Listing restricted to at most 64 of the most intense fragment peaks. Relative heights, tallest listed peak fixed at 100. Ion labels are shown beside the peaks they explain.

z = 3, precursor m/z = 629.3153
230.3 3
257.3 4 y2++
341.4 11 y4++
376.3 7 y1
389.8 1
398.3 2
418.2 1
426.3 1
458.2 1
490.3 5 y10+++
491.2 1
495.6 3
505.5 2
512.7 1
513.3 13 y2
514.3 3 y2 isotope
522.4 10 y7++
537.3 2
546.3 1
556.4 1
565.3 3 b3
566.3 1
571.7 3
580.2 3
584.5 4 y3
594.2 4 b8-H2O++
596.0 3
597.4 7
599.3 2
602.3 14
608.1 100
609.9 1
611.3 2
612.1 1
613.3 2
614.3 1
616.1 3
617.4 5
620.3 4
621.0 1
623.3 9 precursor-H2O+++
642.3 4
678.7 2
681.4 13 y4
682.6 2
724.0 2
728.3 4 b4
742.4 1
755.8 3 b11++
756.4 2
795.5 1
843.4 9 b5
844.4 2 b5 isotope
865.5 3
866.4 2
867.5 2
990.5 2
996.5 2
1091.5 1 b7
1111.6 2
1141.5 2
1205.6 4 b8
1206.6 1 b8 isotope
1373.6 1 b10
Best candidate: [+229.1629]-GMFYDM[+15.9949]TNPAHK[+229.1629] (firm, 99%)
PTMs: a TMT 6/10/11-plex tag on the N-terminus, oxidation on M6 and a TMT 6/10/11-plex tag on K12
Molecular formula: C78[13C]8H130N18[15N]2O23S2
Precursor mass error: -1.5 ppm
Share of listed intensity explained: 35%
Protein match: Ubiquitin-activating enzyme E1 1 (PAPYR_214, A0ABQ8UWM5)
Organism: Paratrimastix pyriformis
Observed mass: 1884.924 Da
Order not fixed by the main ion series: G1-M2, M6-T7

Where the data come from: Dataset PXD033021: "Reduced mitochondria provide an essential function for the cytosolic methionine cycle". The biological source of the sample is Paratrimastix pyriformis. Protease: trypsin. The instrument was Orbitrap Fusion, and the fragmentation method was CID. Fragment m/z values are accurate only to about 0.5.